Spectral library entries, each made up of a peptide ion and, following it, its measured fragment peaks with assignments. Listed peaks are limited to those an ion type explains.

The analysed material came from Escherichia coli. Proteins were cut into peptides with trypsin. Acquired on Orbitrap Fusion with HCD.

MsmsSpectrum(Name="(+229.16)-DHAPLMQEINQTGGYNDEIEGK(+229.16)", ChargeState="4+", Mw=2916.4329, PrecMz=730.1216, peakList=[
    (136.075,22,"imm(Y)"),
    (215.138,6,"int. EI-CO"),
    (230.076,4,"int. ND"),
    (230.113,4,"int. QT"),
    (243.133,4,"int. EI"),
    (245.076,7,"int. DE"),
    (258.107,4,"int. QE"),
    (272.671,4,"y3-H2O²⁺"),
    (277.153,5,"b3²⁺"),
    (278.113,4,"int. YN"),
    (325.679,12,"b4²⁺"),
    (344.156,3,"int. NQT"),
    (345.203,10,"b1"),
    (359.119,6,"int. NDE"),
    (376.281,25,"y1"),
    (382.221,27,"b5²⁺"),
    (433.302,79,"y2"),
    (447.741,8,"b6²⁺"),
    (482.261,18,"b2"),
    (511.770,23,"b7²⁺"),
    (525.304,6,"a3"),
    (544.334,12,"y3-H2O"),
    (553.298,50,"b3"),
    (562.345,100,"y3"),
    (576.291,57,"b8²⁺"),
    (632.833,15,"b9²⁺"),
    (650.351,4,"b4"),
    (675.429,25,"y4"),
    (689.855,12,"b10²⁺"),
    (735.439,4,"a5"),
    (745.372,6,"b11-NH3²⁺"),
    (753.883,8,"b11²⁺"),
    (763.434,17,"b5"),
    (795.401,5,"b12-H2O²⁺"),
    (795.899,6,"b12-NH3²⁺"),
    (804.407,4,"b12²⁺"),
    (804.472,8,"y5"),
    (824.411,4,"b13-NH3²⁺"),
    (852.916,4,"b14-NH3²⁺"),
    (861.429,4,"b14²⁺"),
    (866.477,3,"a6"),
    (894.475,16,"b6"),
    (1022.530,6,"b7"),
    (1151.573,14,"b8"),
    (1264.657,12,"b9"),
    (1378.699,5,"b10")
])
ID confidence: high

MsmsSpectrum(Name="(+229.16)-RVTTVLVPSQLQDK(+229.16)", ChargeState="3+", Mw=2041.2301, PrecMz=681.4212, peakList=[
    (344.223,8,"b4²⁺"),
    (376.282,100,"y1"),
    (393.758,32,"b5²⁺"),
    (450.300,68,"b6²⁺"),
    (491.308,47,"y2"),
    (499.834,37,"b7²⁺"),
    (514.289,10,"y7-NH3²⁺"),
    (522.802,11,"y7²⁺"),
    (602.344,8,"y3-NH3"),
    (619.367,52,"y3"),
    (732.451,21,"y4"),
    (758.513,9,"a5"),
    (786.510,23,"b5"),
    (843.484,8,"y5-NH3"),
    (871.597,12,"a6"),
    (899.593,43,"b6"),
    (947.538,11,"y6"),
    (970.666,30,"a7"),
    (998.660,38,"b7"),
    (1044.599,41,"y7"),
    (1045.597,42,"y7+i")
])
ID confidence: high